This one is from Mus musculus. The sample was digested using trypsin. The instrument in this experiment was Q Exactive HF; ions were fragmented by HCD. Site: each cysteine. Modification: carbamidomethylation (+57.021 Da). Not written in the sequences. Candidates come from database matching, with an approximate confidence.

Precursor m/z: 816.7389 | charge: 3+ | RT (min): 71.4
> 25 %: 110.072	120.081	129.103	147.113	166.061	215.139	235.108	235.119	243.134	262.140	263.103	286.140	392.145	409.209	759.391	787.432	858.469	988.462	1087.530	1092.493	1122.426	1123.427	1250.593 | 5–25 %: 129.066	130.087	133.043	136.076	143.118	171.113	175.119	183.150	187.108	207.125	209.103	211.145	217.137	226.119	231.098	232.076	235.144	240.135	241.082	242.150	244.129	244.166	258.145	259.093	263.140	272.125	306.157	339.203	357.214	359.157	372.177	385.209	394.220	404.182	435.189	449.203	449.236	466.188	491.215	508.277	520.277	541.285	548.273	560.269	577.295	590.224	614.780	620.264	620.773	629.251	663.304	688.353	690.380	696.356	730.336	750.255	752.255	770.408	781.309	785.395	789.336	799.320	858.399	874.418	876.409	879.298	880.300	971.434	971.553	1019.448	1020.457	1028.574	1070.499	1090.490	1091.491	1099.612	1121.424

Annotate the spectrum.
120.08 (imm(F)); 129.10 (y1-H2O+); 130.09 (y1-NH3+); 147.11 (y1+); 235.11 (a2+); 242.15 (AGL internal); 263.10 (b2+); 339.20 (PLQ internal); 357.21 (VEK internal); 392.15 (b3+); 394.22 (y7++); 449.24 (y4+); 491.22 (b4+); 560.27 (y5-NH3+); 577.30 (y5+); 690.38 (y6+); 730.34 (b6-H2O+); 770.41 (y7-NH3+); 787.43 (y7+); 858.40 (b7-H2O+); 858.47 (y8+); 876.41 (b7+); 971.55 (y9+); 1028.57 (y10+); 1099.61 (y11+)

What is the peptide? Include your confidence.
DFEVEKQNTEEAGLAPLQNSTK 99%